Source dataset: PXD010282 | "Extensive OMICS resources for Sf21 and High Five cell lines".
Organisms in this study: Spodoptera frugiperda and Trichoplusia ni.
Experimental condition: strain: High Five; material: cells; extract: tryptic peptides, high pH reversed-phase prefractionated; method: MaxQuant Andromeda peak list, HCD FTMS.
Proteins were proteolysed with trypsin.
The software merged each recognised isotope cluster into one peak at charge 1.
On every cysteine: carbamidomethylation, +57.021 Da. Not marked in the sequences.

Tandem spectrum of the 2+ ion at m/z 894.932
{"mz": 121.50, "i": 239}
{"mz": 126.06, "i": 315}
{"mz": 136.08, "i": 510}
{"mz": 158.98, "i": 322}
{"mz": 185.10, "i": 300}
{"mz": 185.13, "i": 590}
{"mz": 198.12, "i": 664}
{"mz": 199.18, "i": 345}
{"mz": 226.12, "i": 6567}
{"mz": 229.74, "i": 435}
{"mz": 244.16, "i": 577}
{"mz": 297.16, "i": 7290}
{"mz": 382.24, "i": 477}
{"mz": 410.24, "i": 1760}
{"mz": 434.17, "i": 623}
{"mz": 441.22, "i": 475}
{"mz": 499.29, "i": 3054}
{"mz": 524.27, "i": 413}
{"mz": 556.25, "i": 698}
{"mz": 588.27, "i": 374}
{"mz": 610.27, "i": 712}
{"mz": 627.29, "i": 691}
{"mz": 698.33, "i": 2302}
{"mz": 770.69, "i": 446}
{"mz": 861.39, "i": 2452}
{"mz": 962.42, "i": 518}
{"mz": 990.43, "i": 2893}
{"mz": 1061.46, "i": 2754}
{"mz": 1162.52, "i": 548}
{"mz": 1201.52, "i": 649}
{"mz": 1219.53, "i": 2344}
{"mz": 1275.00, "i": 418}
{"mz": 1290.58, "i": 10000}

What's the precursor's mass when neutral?
1787.849 Da, the result of (m/z minus 1.00728) times 2.

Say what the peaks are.
y5 = 499.29 | b4 = 441.22 | b5 +D = 556.25 | b6 +A = 627.29 | b7 +A = 698.33 | b8 +Y = 861.39 | b9 +E = 990.43 | b10 +A = 1061.46 | b11 +T = 1162.52 | b12 +G = 1219.53 | b12^2 = 610.27 | b13 +A = 1290.58 | y2-H2O = 185.13 | b12-H2O = 1201.52 | internal PQ-CO = 198.12 | internal PQ = 226.12 | internal APQ = 297.16 | internal PQAL = 410.24 | imm. Y = 136.08

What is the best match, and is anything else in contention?
1. VGFHDAAYEATGAPQALA [99%]